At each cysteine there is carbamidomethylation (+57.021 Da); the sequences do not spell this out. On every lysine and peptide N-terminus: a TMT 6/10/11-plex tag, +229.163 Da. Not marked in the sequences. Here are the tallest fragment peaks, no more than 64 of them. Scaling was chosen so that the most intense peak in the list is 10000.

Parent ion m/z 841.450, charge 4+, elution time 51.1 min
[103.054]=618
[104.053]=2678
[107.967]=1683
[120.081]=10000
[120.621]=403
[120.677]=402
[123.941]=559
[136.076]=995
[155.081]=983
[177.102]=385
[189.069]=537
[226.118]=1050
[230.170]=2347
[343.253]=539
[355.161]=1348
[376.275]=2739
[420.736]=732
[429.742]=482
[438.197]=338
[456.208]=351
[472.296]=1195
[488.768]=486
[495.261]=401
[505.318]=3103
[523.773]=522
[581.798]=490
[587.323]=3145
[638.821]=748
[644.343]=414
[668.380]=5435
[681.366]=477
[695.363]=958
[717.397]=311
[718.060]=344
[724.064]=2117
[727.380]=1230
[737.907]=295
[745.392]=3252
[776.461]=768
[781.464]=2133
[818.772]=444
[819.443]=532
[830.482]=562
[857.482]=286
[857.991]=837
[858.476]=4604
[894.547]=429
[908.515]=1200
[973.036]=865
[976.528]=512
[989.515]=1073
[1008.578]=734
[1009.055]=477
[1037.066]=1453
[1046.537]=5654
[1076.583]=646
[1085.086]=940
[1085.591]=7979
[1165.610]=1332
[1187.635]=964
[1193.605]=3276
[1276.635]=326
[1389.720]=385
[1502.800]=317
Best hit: IEN[Deamidated]GTIMGFPGAETYKGENLLYEK
Certainty: 0.99
Alternatives: none
Modifications: deamidation on N3
Chemical formula: C144[13C]12H243N30[15N]3O46S
Explained intensity: 84%
Bond coverage: 19 of 23
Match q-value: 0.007
Residues the ladder does not order: G11-A12, K16-N19
Assigned peaks: 104.053 Imm-M, 120.081 Imm-F, 136.076 Imm-Y, 155.081 internal-PG, 189.069 internal-MG, 226.118 internal-PGA, 230.170 cleaved tag, 343.253 b1, 355.161 internal-PGAE, 376.275 y1, 456.208 internal-PGAET, 472.296 b2, 505.318 y2, 587.323 b3, 644.343 b4, 668.380 y3, 717.397 a5, 724.064 y15+++, 727.380 b5-H2O, 745.392 b5, 776.461 y9++, 781.464 y4, 830.482 a6, 857.991 y10++, 858.476 b6, 894.547 y5, 908.515 y11++, 973.036 y12++, 989.515 b7, 1037.066 y14++, 1046.537 b8, 1076.583 y15-H2O++, 1085.591 y15++, 1165.610 a9, 1187.635 y17++, 1193.605 b9

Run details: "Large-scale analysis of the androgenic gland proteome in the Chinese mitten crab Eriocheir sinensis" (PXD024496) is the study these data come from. The sample analysed here came from Eriocheir sinensis. The protein sample was treated with trypsin for digestion. Precursors were fragmented using HCD; instrument: Q Exactive HF.